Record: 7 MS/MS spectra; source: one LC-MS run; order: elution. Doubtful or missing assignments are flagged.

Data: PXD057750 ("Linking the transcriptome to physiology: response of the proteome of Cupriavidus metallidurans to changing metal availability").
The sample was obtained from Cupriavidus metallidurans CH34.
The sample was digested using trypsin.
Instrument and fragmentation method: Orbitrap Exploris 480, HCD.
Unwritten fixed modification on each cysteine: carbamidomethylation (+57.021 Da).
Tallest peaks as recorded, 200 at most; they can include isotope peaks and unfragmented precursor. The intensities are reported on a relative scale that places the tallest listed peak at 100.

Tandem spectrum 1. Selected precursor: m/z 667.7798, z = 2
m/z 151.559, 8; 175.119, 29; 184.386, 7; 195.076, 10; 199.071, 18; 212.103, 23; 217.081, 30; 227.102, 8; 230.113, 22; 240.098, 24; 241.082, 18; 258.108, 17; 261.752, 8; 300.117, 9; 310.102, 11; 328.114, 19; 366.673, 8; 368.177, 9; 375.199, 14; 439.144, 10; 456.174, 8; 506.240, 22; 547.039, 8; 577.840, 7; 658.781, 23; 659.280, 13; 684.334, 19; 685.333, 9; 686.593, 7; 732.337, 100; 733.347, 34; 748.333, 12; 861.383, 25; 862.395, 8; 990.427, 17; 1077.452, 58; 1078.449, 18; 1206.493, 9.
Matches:
1. QESEEPEMAER [99%]
Protein: C-terminal processing peptidase (ctpA, Q1LRU0) | Protein positions: 408-418 | Taxon: Cupriavidus metallidurans
Labelled peaks:
y1: 175.119
internal ES-H2O: 199.071
internal ES: 217.081
internal EP: 227.102
a2: 230.113
b2-H2O: 240.098
b2-NH3: 241.082
b2: 258.108
b3-NH3: 328.114
y6^2+: 366.673
y3: 375.199
b4-H2O: 456.174
y4: 506.240
precursor-H2O^2+: 658.781
precursor-H2O^2+ 13C: 659.280
y6: 732.337
y6 13C: 733.347
y7: 861.383
y8: 990.427
y9: 1077.452
y9 13C: 1078.449
y10: 1206.493

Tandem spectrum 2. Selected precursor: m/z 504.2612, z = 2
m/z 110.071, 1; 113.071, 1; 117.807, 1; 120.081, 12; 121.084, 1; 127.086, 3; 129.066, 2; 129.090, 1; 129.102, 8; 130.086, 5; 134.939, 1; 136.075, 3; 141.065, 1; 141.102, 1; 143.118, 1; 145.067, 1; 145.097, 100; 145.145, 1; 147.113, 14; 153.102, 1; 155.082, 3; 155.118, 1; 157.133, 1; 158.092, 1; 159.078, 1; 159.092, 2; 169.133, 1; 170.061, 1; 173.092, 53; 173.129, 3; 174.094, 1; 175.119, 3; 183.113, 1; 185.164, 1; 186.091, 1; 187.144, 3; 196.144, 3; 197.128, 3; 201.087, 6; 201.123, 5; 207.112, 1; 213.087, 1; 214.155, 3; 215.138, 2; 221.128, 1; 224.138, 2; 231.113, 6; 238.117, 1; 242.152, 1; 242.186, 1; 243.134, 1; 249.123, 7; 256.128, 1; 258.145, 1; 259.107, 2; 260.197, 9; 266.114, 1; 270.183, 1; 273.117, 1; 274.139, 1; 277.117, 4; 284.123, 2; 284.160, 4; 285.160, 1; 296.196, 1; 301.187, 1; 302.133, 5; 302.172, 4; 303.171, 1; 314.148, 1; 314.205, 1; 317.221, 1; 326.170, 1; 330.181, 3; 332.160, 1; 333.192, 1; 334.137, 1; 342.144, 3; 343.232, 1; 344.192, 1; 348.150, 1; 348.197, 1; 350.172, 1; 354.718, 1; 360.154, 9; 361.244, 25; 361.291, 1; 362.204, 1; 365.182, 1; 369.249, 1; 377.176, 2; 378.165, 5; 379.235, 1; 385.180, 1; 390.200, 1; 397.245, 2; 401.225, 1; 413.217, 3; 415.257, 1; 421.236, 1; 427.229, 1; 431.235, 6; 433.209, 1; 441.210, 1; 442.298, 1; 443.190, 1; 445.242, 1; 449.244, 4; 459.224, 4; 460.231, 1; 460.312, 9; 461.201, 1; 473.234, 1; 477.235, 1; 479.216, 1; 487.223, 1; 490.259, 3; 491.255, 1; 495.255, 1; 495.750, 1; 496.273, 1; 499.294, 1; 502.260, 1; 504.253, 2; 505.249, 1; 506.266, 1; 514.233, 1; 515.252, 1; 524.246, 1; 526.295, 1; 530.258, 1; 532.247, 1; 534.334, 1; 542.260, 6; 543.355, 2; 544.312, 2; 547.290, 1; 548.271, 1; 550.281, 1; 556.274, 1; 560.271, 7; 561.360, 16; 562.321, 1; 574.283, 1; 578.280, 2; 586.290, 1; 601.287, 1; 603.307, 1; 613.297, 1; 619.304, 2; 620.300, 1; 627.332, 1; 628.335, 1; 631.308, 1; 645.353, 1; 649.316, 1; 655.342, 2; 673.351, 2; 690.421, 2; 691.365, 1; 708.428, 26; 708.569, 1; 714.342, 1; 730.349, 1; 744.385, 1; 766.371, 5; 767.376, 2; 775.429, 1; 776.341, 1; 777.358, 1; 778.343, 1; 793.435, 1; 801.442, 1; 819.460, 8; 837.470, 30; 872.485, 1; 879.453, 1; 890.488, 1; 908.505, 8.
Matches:
1. QLFELSDR [90%]
Protein: Probable succinyldiaminopimelate aminotransferase protein (dapC, Q1LNG9) | Protein positions: 200-207 | Taxon: Cupriavidus metallidurans
Labelled peaks:
F immonium: 120.081
F immonium 13C: 121.084
y1-NH3: 158.092
y1: 175.119
a2: 214.155
b2-H2O: 224.138
b2: 242.152
y2-NH3: 273.117
y3-NH3: 360.154
y3: 377.176
y4-NH3: 473.234
y4: 490.259
precursor-H2O^2+: 495.255
precursor-NH3^2+: 495.750
y5-H2O: 601.287
y5: 619.304
y6: 766.371
y6 13C: 767.376
y7: 879.453

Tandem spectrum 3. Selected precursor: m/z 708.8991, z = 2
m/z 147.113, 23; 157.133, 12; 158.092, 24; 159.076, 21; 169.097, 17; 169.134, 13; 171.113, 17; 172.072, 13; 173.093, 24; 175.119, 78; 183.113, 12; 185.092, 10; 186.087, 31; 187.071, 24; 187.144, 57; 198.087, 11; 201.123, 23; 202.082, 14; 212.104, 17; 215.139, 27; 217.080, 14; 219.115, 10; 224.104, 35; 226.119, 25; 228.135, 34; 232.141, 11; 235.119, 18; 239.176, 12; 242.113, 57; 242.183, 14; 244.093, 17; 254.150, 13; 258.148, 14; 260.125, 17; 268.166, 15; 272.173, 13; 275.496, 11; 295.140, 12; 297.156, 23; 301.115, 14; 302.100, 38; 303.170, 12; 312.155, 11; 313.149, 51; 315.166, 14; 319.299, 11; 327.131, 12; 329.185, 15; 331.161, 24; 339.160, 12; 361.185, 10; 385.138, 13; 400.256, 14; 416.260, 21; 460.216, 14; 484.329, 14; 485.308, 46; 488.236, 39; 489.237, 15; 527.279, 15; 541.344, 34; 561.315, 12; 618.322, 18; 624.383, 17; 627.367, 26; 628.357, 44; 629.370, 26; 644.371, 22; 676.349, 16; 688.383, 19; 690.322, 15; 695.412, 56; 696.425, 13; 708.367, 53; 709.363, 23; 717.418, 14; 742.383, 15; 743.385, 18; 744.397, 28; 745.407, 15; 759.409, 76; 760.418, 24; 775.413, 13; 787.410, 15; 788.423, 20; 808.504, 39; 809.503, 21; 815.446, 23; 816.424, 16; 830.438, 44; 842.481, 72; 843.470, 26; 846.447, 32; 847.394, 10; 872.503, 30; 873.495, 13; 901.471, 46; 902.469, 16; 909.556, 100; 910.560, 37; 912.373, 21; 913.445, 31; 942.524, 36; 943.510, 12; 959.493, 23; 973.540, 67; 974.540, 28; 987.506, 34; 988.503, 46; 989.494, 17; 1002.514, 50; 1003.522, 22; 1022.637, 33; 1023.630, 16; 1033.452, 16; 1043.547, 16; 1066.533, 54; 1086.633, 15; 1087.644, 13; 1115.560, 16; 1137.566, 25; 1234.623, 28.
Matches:
1. ASTAITLAM(+15.99)GPVIR [99%]
Protein: argininosuccinate lyase (argH, Q1LEA9) | Protein positions: 307-320 | Taxon: Cupriavidus metallidurans
Labelled peaks:
y1-NH3: 158.092
b2: 159.076
y1: 175.119
b3-H2O: 242.113
internal GPV: 254.150
b3: 260.125
b4-H2O: 313.149
b4: 331.161
y4: 484.329
b6-H2O: 527.279
y5: 541.344
y6-CH4SO: 624.383
y6: 688.383
y7-NH3: 742.383
y7: 759.409
y7 13C: 760.418
y8-CH4SO: 808.504
y8-CH4SO 13C: 809.503
y8: 872.503
y9-CH4SO: 909.556
y9-CH4SO 13C: 910.560
y9: 973.540
y9 13C: 974.540
y10-CH4SO: 1022.637
y10: 1086.633
y10 13C: 1087.644

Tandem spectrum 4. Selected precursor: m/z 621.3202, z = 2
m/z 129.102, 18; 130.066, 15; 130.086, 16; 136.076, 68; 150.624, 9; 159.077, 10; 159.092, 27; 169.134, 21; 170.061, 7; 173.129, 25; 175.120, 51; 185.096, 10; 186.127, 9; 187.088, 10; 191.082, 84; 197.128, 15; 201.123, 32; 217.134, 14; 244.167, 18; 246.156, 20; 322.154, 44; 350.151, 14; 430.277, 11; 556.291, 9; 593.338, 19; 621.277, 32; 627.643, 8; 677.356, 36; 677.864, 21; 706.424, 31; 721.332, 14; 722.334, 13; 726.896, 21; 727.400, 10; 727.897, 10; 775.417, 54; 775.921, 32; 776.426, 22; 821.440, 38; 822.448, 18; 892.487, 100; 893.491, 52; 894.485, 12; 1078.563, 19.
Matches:
1. YWADIYALAR [99%]
Protein: Purine nucleoside phosphorylase (Rmet_1354, Q1LNN9) | Protein positions: 209-218 | Taxon: Cupriavidus metallidurans
Labelled peaks:
Y immonium: 136.076
W immonium: 159.092
y1: 175.120
y2: 246.156
a2: 322.154
b2: 350.151
y4: 430.277
y5: 593.338
y6: 706.424
y7: 821.440
y7 13C: 822.448
y8: 892.487
y8 13C: 893.491
y9: 1078.563

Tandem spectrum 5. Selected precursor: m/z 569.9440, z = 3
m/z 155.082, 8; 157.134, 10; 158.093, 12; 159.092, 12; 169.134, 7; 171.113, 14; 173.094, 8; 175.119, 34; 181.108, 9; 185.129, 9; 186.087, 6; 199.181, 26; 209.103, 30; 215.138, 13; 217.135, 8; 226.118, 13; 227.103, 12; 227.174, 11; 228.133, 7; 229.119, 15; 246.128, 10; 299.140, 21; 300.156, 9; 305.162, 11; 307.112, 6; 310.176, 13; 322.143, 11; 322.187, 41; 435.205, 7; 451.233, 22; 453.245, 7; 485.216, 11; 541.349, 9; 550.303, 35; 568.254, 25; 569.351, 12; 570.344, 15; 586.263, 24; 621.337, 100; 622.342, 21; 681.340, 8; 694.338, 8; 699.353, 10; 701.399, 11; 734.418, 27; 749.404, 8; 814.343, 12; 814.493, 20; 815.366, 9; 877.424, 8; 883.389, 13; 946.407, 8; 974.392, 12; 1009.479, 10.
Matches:
1. HAFETLDCIAVEFR [99%]
Protein: N-acetyltransferase (GCN5-related) (Rmet_0985, Q1LPQ5) | Protein positions: 122-135 | Taxon: Cupriavidus metallidurans
Labelled peaks:
internal IA-CO: 157.134
y1-NH3: 158.093
internal AV: 171.113
y1: 175.119
a2: 181.108
internal IA: 185.129
b2: 209.103
internal TL: 215.138
y3^2+: 226.118
internal LD: 229.119
internal AVE: 300.156
y2-NH3: 305.162
y2: 322.187
y3: 451.233
b4: 485.216
y4: 550.303
b5-H2O: 568.254
b5: 586.263
y5: 621.337
y5 13C: 622.342
b6-H2O: 681.340
b6: 699.353
y6: 734.418
y7-NH3: 877.424
a8: 946.407
b8: 974.392
y8: 1009.479

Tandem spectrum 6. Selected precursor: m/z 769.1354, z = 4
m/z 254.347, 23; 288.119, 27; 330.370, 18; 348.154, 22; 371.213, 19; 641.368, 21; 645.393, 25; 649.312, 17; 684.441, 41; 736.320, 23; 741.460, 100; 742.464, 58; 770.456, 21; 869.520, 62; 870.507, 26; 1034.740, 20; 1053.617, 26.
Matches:
1. DATPEAMQAGEAALWAMFEAIQGPTLVVR [60%]
2. none of these [40%]
Labelled peaks:
b3: 288.119
internal FEA: 348.154
y6: 684.441
y7: 741.460
y7 13C: 742.464
y8: 869.520

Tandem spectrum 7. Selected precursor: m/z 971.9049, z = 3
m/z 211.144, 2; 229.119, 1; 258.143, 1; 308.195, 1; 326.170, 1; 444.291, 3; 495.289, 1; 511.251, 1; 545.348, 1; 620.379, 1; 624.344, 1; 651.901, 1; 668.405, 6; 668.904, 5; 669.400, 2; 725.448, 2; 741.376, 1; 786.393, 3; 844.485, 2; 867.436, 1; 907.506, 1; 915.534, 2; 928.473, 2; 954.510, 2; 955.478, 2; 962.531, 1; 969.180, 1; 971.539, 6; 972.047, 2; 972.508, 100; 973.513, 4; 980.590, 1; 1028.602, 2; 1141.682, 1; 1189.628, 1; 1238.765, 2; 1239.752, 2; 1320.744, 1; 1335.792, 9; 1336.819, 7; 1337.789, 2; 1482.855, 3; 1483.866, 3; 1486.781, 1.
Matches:
1. SGLVGVVLPDIANPVFPPILAGIESVLAR [90%]
Protein: Transcriptional regulator, LacI-family (Rmet_1905, Q1LM42) | Protein positions: 80-108 | Taxon: Cupriavidus metallidurans
Labelled peaks:
internal LP: 211.144
internal DI: 229.119
b3: 258.143
internal PPI: 308.195
internal LPD: 326.170
b6-H2O: 495.289
internal PDIAN: 511.251
y5: 545.348
y13^2+: 668.405
y13^2+ 13C: 668.904
y13^2+ 13C2: 669.400
b8: 725.448
y8: 844.485
y9: 915.534
y10: 1028.602
y11: 1141.682
y12: 1238.765
y13: 1335.792
y14: 1482.855
y14 13C: 1483.866